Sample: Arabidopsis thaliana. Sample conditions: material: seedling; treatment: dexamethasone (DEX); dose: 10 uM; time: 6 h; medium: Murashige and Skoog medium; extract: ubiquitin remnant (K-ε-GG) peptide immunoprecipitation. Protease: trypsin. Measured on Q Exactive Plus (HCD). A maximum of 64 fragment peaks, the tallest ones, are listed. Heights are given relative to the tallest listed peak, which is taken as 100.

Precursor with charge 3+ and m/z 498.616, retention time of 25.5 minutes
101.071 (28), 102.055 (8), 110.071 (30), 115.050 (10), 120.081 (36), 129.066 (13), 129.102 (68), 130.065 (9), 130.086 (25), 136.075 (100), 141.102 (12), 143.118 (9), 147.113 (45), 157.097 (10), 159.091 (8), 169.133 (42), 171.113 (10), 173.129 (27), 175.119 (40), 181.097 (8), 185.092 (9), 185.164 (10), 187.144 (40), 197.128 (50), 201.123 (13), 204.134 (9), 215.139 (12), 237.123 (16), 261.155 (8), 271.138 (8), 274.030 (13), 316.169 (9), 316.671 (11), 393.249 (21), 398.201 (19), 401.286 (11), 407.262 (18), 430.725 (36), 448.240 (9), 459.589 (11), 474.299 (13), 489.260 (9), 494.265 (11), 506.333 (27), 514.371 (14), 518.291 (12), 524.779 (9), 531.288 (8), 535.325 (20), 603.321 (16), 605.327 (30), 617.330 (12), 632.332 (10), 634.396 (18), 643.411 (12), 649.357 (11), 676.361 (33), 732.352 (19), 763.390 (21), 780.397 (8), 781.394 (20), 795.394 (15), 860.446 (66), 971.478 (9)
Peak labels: 129.102: y_1-H2O, 860.446: y_7, 197.128: b_2, 147.113: y_1, 169.133: a_2, 430.725: y_7++, 676.361: y_5, 605.327: y_4, 101.071: immonium Q, 506.333: b_5, 130.086: y_1-NH3, 763.390: y_6, 393.249: b_4, 535.325: internal PPVIQ, 634.396: b_6, 407.262: internal PPVI, 518.291: y_3, 649.357: y_11++, 971.478: y_8-NH3, 102.055: immonium E
Peptide matches: {"VPPVIQPSASK[GG]EK": "near certain"}
Modifications: a diglycine remnant of ubiquitin on K11
Theoretical neutral mass: 1492.8249 Da
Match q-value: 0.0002
Measured neutral mass: 1492.826 Da